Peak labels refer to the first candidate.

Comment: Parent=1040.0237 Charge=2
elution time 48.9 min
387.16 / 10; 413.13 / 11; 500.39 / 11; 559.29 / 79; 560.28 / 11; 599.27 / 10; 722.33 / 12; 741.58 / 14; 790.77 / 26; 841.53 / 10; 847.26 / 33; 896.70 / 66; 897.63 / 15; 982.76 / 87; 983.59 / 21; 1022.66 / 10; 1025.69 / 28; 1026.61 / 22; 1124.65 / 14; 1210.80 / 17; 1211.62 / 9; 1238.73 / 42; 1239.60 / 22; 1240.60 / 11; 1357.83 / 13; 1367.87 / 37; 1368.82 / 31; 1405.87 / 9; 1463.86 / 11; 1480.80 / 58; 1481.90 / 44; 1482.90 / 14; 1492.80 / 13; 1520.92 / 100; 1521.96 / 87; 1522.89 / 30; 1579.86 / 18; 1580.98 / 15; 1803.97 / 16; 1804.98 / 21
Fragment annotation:
b4: 387.16
b5: 500.39
y5: 559.29
y5 13C: 560.28
b6: 599.27
y6: 722.33
y13++: 790.77
b8: 841.53
y14++: 847.26
y15++: 896.70
y17++: 982.76
y8: 1025.69
y8 13C: 1026.61
y9: 1124.65
b11: 1210.80
b11 13C: 1211.62
y10: 1238.73
y10 13C: 1239.60
b12: 1357.83
y11: 1367.87
y11 13C: 1368.82
y12-NH3: 1463.86
y12: 1480.80
y12 13C: 1481.90
a13: 1492.80
b13: 1520.92
b13 13C: 1521.96
y13: 1579.86
y13 13C: 1580.98
b16: 1803.97
b16 13C: 1804.98
Best candidate: DGDVLVLENVRFYPGEEK
Match probability: 99%
Mods: none
Matched intensity: 88%
Backbone bonds with an ion: 13 of 17
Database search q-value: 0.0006
Organism: Bacillus subtilis

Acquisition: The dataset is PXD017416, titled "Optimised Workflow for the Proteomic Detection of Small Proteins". The sample comes from Bacillus subtilis subsp. subtilis str. 168. Sample conditions: strain: 168 trp+; material: cells (intracellular proteins); extract: Lys-C digest; method: LTQ Orbitrap Elite, CID. Precursor fragmentation: CID. Fragments were measured at unit resolution, so match them within 0.5 m/z.